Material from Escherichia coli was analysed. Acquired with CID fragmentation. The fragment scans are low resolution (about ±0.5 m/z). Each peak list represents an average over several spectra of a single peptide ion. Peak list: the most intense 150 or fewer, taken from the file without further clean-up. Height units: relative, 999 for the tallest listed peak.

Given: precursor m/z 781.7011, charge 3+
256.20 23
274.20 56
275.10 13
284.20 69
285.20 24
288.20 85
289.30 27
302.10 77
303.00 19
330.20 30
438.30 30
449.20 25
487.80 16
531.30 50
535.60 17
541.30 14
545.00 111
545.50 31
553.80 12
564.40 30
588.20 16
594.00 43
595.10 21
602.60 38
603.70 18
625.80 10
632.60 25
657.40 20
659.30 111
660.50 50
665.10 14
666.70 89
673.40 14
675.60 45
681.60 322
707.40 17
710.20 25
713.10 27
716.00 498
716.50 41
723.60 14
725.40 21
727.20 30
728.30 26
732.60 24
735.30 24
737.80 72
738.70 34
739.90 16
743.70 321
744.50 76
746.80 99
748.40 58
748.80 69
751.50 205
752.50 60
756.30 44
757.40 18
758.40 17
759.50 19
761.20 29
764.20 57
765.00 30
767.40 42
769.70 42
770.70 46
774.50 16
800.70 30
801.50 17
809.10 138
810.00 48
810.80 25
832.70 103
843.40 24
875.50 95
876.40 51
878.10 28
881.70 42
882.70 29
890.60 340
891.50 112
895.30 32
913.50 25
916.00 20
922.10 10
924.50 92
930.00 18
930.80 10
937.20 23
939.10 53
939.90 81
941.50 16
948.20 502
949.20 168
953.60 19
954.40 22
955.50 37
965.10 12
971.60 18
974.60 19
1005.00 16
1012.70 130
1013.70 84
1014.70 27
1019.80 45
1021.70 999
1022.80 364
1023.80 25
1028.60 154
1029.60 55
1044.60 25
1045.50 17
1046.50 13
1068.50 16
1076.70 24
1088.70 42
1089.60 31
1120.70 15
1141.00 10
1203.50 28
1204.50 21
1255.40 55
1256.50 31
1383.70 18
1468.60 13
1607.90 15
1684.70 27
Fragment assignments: 1021.70 = y17++ | 948.20 = y16++ | 716.00 = y12++ | 890.60 = y15++ | 681.60 = y17+++ | 743.70 = y18+++ | 751.50 = y13++ | 1028.60 = b17++ | 809.10 = y14++ | 1012.70 = y17-H2O++ | 545.00 = y9++ | 659.30 = y5+ | 875.50 = y7+ | 666.70 = y11++ | 288.20 = y2+ | 302.10 = b2+ | 284.20 = b2-H2O+ | 274.20 = a2+ | 876.40 = y7+ isotope | 531.30 = y4+ | 1088.70 = y9+ | 895.30 = b7-H2O+ | 1089.60 = y9+ isotope | 330.20 = y5++ | 727.20 = b5+ | 1203.50 = y10+ | 1684.70 = b14+ | 449.20 = b3+ | 1204.50 = y10+ isotope | 1468.60 = b12+
Peptide call: DWFDYDAVKDNVTDKNELR
Estimated confidence: almost certain, 99%
Close rivals: none
PTMs: none
Molecular formula: C103H151N27O36
Intensity explained: 57%
Bonds covered: 14 of 18
Protein match: Asparagine synthetase B [glutamine-hydrolyzing] (asnB, P22106)
Organism: Escherichia coli
Order taken from the database: N11-V12, T13-D14, N16-E17, L18-R19